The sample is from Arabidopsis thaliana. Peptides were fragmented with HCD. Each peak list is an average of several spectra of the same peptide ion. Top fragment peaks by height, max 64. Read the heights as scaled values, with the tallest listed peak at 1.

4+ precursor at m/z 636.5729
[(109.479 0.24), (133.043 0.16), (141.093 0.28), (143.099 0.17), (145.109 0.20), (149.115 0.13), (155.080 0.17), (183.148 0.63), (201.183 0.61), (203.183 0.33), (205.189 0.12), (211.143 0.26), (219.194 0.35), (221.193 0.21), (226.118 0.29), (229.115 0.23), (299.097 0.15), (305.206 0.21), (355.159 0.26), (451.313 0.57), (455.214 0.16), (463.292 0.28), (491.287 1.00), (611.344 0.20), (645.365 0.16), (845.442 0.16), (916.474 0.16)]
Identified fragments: y1+ at 451.313; y2+ at 611.344; b1+ at 491.287; b3+ at 645.365; b5+ at 845.442; b6+ at 916.474; a1+ at 463.292; PGA internal at 226.118; PGAE internal at 355.159; DPLE internal at 455.214; imm C(cam) at 133.043; whole tag at 305.206
Suggested sequence: [iTRAQ8plex]-WPGAEAVGSGDPLEDFC[Carbamidomethyl]K[iTRAQ8plex]
P(correct): 0.90
Theoretical neutral mass: 2542.2623 Da | Protein match: Glyceraldehyde-3-phosphate dehydrogenase GAPB, chloroplastic (GAPB, P25857) | Residues: 418-435 | Protein's organism: Arabidopsis thaliana | Stretches of unproven order: P2-G3, A4-E5, V7-F16